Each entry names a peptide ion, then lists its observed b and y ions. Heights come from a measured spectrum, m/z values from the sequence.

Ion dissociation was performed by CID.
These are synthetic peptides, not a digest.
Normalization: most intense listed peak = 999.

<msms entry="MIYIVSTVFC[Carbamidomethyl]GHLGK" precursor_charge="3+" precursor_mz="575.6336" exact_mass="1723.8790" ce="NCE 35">
<MZ>245.132 408.195 509.761 511.299 521.279 553.277 602.811 659.353 740.884 797.427 818.398</MZ>
<i>50 20 10 20 10 40 70 80 999 120 10</i>
<label>"b2" "b3" "y9++" "y5" "b4" "y10++" "y11++" "y12++" "y13++" "y14++" "y7"</label>
</msms>

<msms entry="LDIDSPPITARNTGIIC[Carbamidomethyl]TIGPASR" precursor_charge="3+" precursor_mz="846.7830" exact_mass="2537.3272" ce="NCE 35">
<MZ>244.135 333.188 342.202 351.201 430.241 431.216 457.229 487.262 544.261 572.811 590.322 600.346 623.335 641.314 647.344 680.356 697.867 701.394 726.378 738.367 758.407 782.920 793.925 861.425 900.991 919.477 949.517 952.499 970.001 974.509 998.044 1023.536 1026.543 1041.560 1055.054 1087.593 1099.073 1103.580 1139.099 1144.614 1155.615 1179.637 1182.615 1213.129 1245.662 1394.727 1564.833</MZ>
<i>22 11 33 11 77 66 55 198 110 22 33 77 44 44 33 44 55 132 44 77 55 209 121 176 44 55 110 44 66 154 999 44 99 384 88 66 461 33 44 44 99 11 33 77 22 22 22</i>
<label>"y5++" "y3" "b3" "y7++" "y4" "y8++" "b4" "y5" "b5" "y11++" "b11++" "y6" "y12++" "b6" "b12++" "y13++" "b13++" "y7" "b14++" "b7" "y14++" "b15++" "y15++" "y8" "y17++" "b17++" "y18++" "b9" "b18++" "y9" "y19++" "b10" "b19++" "y20++" "b20++" "y10" "y21++" "b21++" "b22++" "y11" "y22++" "b11" "b23++" "y23++" "y12" "b13" "b15"</label>
</msms>

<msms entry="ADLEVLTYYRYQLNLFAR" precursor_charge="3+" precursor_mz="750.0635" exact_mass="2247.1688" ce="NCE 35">
<MZ>300.155 393.224 429.198 506.309 528.266 590.833 612.817 620.352 641.350 672.365 694.348 733.436 742.398 758.378 804.420 814.920 861.494 871.941 905.461 910.496 928.483 975.018 1002.017 1024.557 1031.560 1037.536 1068.525 1224.626</MZ>
<i>30 50 80 20 170 180 130 120 150 450 30 120 40 30 729 110 999 30 70 420 80 250 20 90 80 20 30 20</i>
<label>"b3" "y3" "b4" "y4" "b5" "y9++" "b10++" "y5" "b6" "y10++" "b11++" "y6" "b7" "b12++" "y12++" "b13++" "y7" "b14++" "b8" "y14++" "b15++" "y15++" "b16++" "y8" "y16++" "b17++" "b9" "b10"</label>
</msms>

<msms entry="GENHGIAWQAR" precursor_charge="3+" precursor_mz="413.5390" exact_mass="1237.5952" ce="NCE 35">
<MZ>175.119 187.071 246.156 280.651 304.643 316.169 340.162 372.711 374.215 401.222 433.201 438.173 469.751 495.195 497.230 526.773 532.749 560.294 591.294 608.279 631.331 679.316 865.395</MZ>
<i>30 180 320 579 130 609 270 10 999 20 629 20 20 10 320 260 50 719 10 450 440 460 20</i>
<label>"y1" "b2" "y2" "y4++" "b6++" "y5++" "b7++" "y6++" "y3" "y7++" "b8++" "b4" "y8++" "b5" "b9++" "y9++" "b10++" "y4" "y10++" "b6" "y5" "b7" "b8"</label>
</msms>

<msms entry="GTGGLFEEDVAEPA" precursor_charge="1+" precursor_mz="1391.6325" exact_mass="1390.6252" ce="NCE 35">
<MZ>662.314 791.357 906.384 1005.452 1076.490 1205.532 1302.585</MZ>
<i>10 30 80 140 100 999 40</i>
<label>"b7" "b8" "b9" "b10" "b11" "b12" "b13"</label>
</msms>

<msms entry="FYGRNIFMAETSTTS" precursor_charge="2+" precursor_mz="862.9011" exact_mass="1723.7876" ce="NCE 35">
<MZ>308.145 311.139 395.177 449.732 496.225 524.262 550.771 615.292 625.268 638.305 665.816 679.324 696.305 707.835 709.332 751.389 759.856 789.367 810.380 827.345 898.457 974.414 1029.497 1087.498 1100.535 1201.541 1229.577 1330.625 1414.663 1417.657 1518.705</MZ>
<i>43 29 43 14 200 43 29 71 257 86 257 43 357 128 128 956 200 57 571 500 614 328 999 14 942 29 799 385 71 243 86</i>
<label>"y3" "b2" "y4" "b7++" "y5" "b4" "b9++" "b10++" "y6" "b5" "b11++" "y12++" "y7" "y13++" "b12++" "b6" "b13++" "y14++" "b14++" "y8" "b7" "y9" "b8" "y10" "b9" "y11" "b10" "b11" "y13" "b12" "b13"</label>
</msms>